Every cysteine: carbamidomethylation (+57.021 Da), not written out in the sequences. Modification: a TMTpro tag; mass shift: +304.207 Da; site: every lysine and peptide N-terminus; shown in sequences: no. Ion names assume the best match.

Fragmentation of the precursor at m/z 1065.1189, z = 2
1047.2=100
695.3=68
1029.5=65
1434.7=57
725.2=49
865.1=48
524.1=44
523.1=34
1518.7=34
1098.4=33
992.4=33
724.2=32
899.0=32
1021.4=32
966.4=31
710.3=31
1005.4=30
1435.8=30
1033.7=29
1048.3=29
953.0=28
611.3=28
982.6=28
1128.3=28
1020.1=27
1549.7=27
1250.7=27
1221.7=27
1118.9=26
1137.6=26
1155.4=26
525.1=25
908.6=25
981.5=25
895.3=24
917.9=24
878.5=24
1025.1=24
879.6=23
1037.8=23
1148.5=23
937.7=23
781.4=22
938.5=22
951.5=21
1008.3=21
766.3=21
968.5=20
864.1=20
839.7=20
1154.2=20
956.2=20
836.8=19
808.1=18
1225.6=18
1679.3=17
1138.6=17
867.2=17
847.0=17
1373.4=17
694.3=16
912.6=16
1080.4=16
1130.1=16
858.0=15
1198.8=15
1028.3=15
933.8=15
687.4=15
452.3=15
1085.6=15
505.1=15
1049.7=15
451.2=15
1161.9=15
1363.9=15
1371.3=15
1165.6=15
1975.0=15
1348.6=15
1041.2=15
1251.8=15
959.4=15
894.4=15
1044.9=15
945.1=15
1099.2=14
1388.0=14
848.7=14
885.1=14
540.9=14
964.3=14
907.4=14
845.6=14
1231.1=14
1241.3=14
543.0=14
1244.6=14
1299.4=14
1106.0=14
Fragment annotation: 451.2 y_1 +K, 611.3 y_2 +C, 710.3 y_3 +V, 781.4 y_4 +A, 894.4 y_5 +L, 981.5 y_6 +S, 1080.4 y_7 +V, 540.9 y_7^2, 1137.6 y_8 +G, 1250.7 y_9 +L, 1363.9 y_10 +I, 1434.7 y_11 +A, 1549.7 y_12 +N[+0.9840], 452.3 b_1 +F, 695.3 b_4 +GAN[+0.9840], 766.3 b_5 +A, 992.4 b_7 +IL, 1049.7 b_8 +G, 1148.5 b_9 +V, 1348.6 b_11 +SL, 1518.7 b_13 +AV, 1138.6 y_8 13C, 1251.8 y_9 13C, 1435.8 y_11 13C
Top candidate: FGAN[+0.9840]AILGVSLAVCK - 98%
Modifications: deamidation on N4 | Theoretical neutral mass: 2128.2211 Da | Explained intensity: 26% | Cleavages seen: 13 of 14 | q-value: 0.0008 | Measured neutral mass: 2128.223 Da

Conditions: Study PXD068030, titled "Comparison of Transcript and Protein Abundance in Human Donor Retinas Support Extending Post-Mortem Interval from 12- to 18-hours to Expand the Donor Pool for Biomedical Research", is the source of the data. Origin (species): Homo sapiens. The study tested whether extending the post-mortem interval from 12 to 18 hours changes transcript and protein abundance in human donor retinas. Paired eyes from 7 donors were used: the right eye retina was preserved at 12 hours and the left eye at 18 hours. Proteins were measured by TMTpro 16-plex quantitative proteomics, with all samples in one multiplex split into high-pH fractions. The sample: material: retina (macular punch inferior to fovea); mixed in multiplex: post-mortem interval 12 h and 18 h, 7 donors; fraction: high pH fraction 34% acetonitrile. Peptides were generated by digestion with trypsin. Fragment spectra were generated by CID and measured on Orbitrap Eclipse. Expect fragment mass errors of up to 0.5 m/z.